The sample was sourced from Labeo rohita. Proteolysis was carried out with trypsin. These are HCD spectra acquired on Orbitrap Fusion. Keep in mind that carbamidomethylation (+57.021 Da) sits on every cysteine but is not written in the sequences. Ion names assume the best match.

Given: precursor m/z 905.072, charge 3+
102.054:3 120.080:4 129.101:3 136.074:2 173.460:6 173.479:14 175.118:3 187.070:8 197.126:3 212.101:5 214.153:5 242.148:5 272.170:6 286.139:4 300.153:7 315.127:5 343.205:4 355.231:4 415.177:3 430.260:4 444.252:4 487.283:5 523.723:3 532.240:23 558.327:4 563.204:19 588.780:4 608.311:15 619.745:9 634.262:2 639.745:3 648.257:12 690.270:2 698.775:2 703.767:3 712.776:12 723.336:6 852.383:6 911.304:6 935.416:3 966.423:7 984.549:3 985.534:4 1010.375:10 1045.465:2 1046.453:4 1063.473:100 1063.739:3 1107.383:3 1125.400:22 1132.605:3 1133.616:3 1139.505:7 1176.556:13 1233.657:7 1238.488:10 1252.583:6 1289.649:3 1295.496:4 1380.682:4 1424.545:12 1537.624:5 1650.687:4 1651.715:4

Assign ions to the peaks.
102.054  imm. E
120.080  imm. F
175.118  y1
187.070  internal-GE
212.101  internal-PN
300.153  internal-LGE
415.177  internal-DLGE
523.723  y9-NH3 2+
532.240  y9 2+
563.204  b10 2+
588.780  y10 2+
608.311  y5
619.745  b11 2+
639.745  b12-NH3 2+
648.257  b12 2+
703.767  b13-H2O 2+
712.776  b13 2+
723.336  y6
852.383  y7
911.304  b8
966.423  y8
1010.375  b9
1045.465  y9-H2O
1046.453  y9-NH3
1063.473  y9
1107.383  b10-H2O
1125.400  b10
1176.556  y10
1238.488  b11
1289.649  y11
1295.496  b12
1424.545  b13
1537.624  b14

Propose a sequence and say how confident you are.
NGQDHDEDVDLGELLPNEDGTFQR
Reliability: 99%
Apparently also in the isolation window: VADASIIGFGGDYDGVPR, 2+, precursor 904.95. Ions: y2 272.170, b3 286.139, y9 935.416, y11 1139.505, y12 1252.583